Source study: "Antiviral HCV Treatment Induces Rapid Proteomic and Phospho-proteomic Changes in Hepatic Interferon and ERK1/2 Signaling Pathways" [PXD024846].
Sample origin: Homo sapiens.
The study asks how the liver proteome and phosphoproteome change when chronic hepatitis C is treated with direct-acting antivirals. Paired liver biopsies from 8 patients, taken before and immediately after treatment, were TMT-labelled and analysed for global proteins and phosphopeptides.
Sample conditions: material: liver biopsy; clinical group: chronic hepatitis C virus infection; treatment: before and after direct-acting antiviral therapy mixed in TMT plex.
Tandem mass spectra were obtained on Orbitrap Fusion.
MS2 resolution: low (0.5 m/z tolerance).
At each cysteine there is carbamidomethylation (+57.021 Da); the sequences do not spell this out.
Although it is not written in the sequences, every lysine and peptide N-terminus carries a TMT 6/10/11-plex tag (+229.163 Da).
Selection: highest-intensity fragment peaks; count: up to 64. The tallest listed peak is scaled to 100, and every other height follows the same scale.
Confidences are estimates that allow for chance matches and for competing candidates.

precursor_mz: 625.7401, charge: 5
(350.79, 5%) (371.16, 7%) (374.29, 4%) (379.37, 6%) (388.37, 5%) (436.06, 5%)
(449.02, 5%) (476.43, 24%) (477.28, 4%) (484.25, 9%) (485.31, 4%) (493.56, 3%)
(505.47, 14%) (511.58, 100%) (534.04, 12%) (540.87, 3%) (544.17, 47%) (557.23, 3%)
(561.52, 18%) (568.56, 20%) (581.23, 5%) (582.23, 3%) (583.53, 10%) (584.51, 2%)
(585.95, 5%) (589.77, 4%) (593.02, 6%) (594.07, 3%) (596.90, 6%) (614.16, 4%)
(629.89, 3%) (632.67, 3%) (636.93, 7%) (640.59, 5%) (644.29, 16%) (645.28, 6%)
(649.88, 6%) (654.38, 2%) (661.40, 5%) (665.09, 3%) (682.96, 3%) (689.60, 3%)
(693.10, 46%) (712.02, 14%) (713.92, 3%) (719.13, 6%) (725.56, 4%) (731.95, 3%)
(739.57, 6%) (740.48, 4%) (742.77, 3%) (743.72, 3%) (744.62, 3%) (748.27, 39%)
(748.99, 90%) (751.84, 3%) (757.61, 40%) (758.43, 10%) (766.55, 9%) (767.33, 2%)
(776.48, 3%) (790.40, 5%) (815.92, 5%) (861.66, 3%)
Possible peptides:
1. LKPVIGVNTDPERS[+79.9663]EGHLCLPVR	80%
2. LKPVIGVNT[+79.9663]DPERSEGHLCLPVR	15%
These differ only in where the modification sits.
Protein: NAD kinase 2, mitochondrial (NADK2, Q4G0N4); Organism: Homo sapiens; Neutral mass: 3123.664 Da
Fragment annotation, assuming the first:
(350.79, 5%)[n/a] (371.16, 7%)[y3+] (374.29, 4%)[n/a] (379.37, 6%)[n/a] (388.37, 5%)[n/a] (436.06, 5%)[n/a]
(449.02, 5%)[n/a] (476.43, 24%)[y8++] (477.28, 4%)[n/a] (484.25, 9%)[y4+] (485.31, 4%)[n/a] (493.56, 3%)[n/a]
(505.47, 14%)[b5++] (511.58, 100%)[y12+++ or y13-H3PO4+++] (534.04, 12%)[b6++] (540.87, 3%)[n/a] (544.17, 47%)[y13+++] (557.23, 3%)[n/a]
(561.52, 18%)[n/a] (568.56, 20%)[n/a] (581.23, 5%)[n/a] (582.23, 3%)[n/a] (583.53, 10%)[b7++] (584.51, 2%)[n/a]
(585.95, 5%)[n/a] (589.77, 4%)[n/a] (593.02, 6%)[n/a] (594.07, 3%)[n/a] (596.90, 6%)[n/a] (614.16, 4%)[n/a]
(629.89, 3%)[n/a] (632.67, 3%)[n/a] (636.93, 7%)[n/a] (640.59, 5%)[n/a] (644.29, 16%)[y5+] (645.28, 6%)[y5+ isotope]
(649.88, 6%)[n/a] (654.38, 2%)[n/a] (661.40, 5%)[n/a] (665.09, 3%)[n/a] (682.96, 3%)[n/a] (689.60, 3%)[n/a]
(693.10, 46%)[n/a] (712.02, 14%)[b16-H3PO4+++] (713.92, 3%)[n/a] (719.13, 6%)[n/a] (725.56, 4%)[n/a] (731.95, 3%)[n/a]
(739.57, 6%)[n/a] (740.48, 4%)[n/a] (742.77, 3%)[n/a] (743.72, 3%)[n/a] (744.62, 3%)[n/a] (748.27, 39%)[b10++]
(748.99, 90%)[n/a] (751.84, 3%)[n/a] (757.61, 40%)[y6+ or b17-H3PO4+++] (758.43, 10%)[n/a] (766.55, 9%)[y13-H3PO4++ or y12++] (767.33, 2%)[n/a]
(776.48, 3%)[n/a] (790.40, 5%)[n/a] (815.92, 5%)[n/a] (861.66, 3%)[n/a]